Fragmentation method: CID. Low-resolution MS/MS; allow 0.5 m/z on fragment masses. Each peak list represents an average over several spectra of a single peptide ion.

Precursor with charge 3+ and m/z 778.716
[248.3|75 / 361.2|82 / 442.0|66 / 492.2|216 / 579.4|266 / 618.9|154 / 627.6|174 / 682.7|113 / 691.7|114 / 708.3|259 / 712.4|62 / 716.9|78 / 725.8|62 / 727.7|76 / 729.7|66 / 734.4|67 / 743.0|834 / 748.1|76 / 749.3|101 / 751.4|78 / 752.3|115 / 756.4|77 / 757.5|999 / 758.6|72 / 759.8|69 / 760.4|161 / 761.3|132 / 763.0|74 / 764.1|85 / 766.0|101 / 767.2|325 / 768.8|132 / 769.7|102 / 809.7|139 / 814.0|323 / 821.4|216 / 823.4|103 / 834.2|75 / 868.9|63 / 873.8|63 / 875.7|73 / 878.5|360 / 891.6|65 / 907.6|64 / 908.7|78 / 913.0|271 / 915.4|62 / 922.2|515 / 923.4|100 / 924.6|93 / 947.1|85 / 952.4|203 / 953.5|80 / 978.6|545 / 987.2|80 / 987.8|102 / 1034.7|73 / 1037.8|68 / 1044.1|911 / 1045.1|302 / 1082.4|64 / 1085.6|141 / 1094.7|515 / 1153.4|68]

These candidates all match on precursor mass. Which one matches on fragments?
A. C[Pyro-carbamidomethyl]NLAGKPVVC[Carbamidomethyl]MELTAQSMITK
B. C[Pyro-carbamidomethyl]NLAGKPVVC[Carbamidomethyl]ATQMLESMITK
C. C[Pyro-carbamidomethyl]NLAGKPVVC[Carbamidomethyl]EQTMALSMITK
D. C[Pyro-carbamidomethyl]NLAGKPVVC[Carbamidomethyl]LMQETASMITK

Selected: B, C[Pyro-carbamidomethyl]NLAGKPVVC[Carbamidomethyl]ATQMLESMITK.

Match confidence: 99%
Peak labels: 757.5 is b14^2 | 1044.1 is b19^2 | 978.6 is b18-18^2 | 922.2 is b17^2 | 1094.7 is b20^2 | 878.5 is b16^2 | 814.0 is b15^2 | 913.0 is b17-18^2 | 579.4 is y5 | 708.3 is y6 | 821.4 is y7 | 492.2 is y4 | 952.4 is y8 | 627.6 is b12^2 | 618.9 is b12-18^2 | 1085.6 is b20-18^2 | 691.7 is b13^2 | 682.7 is b13-18^2 | 823.4 is b8 | 987.8 is b18^2 | 947.1 is y17^2 | 361.2 is y3 | 953.5 is y8 M+1 | 756.4 is y13^2 | 1153.4 is b11 | 442.0 is b4 | 1082.4 is b10